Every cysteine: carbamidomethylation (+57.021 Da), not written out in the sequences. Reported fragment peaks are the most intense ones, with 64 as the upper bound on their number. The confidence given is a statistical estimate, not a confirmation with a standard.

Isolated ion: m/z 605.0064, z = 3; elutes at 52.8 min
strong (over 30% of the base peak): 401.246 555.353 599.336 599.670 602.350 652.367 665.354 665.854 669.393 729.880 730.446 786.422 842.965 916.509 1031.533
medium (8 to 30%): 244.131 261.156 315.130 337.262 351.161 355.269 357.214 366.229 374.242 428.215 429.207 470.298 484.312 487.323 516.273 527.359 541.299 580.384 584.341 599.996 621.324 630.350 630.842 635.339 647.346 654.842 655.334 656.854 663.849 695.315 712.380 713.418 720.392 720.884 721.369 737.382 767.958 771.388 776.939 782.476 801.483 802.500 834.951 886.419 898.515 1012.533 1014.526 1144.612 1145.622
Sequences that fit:
- KLLEANIDDAKDLLNK (0.99)
Chemical formula: C79H137N21O27
Precursor error: -1.1 ppm
Intensity explained: 80%
Bonds covered: 14 of 15
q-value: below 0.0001
Observed mass: 1811.997 Da
What each peak is: 244.131 [y2-NH3], 261.156 [y2], 315.130 [internal EAN], 337.262 [b3-H2O], 355.269 [b3], 357.214 [y3-NH3], 374.242 [y3], 401.246 [y7^2], 428.215 [internal LEAN], 470.298 [y4-NH3], 484.312 [b4], 487.323 [y4], 516.273 [y9^2], 527.359 [a5], 555.353 [b5], 584.341 [y5-H2O], 599.336 [precursor-NH3^3], 599.670 [precursor-NH3^3 isotope], 602.350 [y5], 621.324 [y11-NH3^2], 652.367 [b6-NH3], 654.842 [b12-H2O^2], 655.334 [b12-NH3^2], 663.849 [b12^2], 665.354 [y12^2], 665.854 [y12^2 isotope], 669.393 [b6], 713.418 [y6-NH3], 720.392 [b13^2], 721.369 [y13-NH3^2], 729.880 [y13^2], 730.446 [y6], 776.939 [b14^2], 782.476 [b7], 786.422 [y14^2], 801.483 [y7], 842.965 [y15^2], 916.509 [y8], 1012.533 [b9], 1031.533 [y9], 1144.612 [y10], 1145.622 [y10 isotope]

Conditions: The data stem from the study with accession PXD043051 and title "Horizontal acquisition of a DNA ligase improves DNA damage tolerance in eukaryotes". The sample under study is from Adineta vaga. Recorded for this sample: material: whole animal soluble protein extract. Cleaved with trypsin. The data come from timsTOF Pro.